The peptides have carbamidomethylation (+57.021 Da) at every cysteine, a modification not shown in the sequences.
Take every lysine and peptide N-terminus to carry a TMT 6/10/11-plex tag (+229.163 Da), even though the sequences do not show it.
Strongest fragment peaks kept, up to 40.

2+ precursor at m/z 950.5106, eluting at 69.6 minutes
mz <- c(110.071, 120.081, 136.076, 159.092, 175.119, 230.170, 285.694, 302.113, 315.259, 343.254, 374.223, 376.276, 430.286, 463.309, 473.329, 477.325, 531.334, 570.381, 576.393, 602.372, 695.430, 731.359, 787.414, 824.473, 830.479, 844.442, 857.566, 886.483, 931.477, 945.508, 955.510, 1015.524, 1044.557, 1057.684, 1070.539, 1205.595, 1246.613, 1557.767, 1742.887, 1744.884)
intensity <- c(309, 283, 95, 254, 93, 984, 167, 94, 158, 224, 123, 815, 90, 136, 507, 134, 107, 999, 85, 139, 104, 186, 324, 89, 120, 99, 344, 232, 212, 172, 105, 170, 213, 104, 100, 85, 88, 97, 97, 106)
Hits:
1. ISTAIDDMEAFTK, 0.99
Modifications: only the fixed ones
Formula: C78[13C]8H140N16[15N]2O27S
Mass error: +0.1 ppm
Matched intensity: 43%
Cleavages seen: 10 of 12
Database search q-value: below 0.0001
Taxon: Mus musculus
Order not fixed by the main ion series: I5-D6, A10-F11
Peaks accounted for: y1 at 376.28, y2 at 477.33, y4 at 695.43, y5 at 824.47, y6 at 955.51, y7 at 1070.54, y12 at 1557.77, b1 at 343.25, b2 at 430.29, b3 at 531.33, b4 at 602.37, b6 at 830.48, b7 at 945.51, b9 at 1205.60, a1 at 315.26, immonium F at 120.08, whole tag at 230.17
Probable co-eluting peptide: GSPMEISLPIALSK/2 at m/z 951.06, with b2 at 374.22, y2 at 463.31, y3 at 576.39, b5 at 731.36, b6 at 844.44, y6 at 857.57, b7 at 931.48, b8 at 1044.56, y8 at 1057.68

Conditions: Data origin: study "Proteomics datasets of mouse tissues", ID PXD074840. The material is from Mus musculus. Sample details: strain: C57BL/6N; sex: male and female mixed in TMT set. Digested with trypsin. Acquisition: HCD on Orbitrap Exploris 240.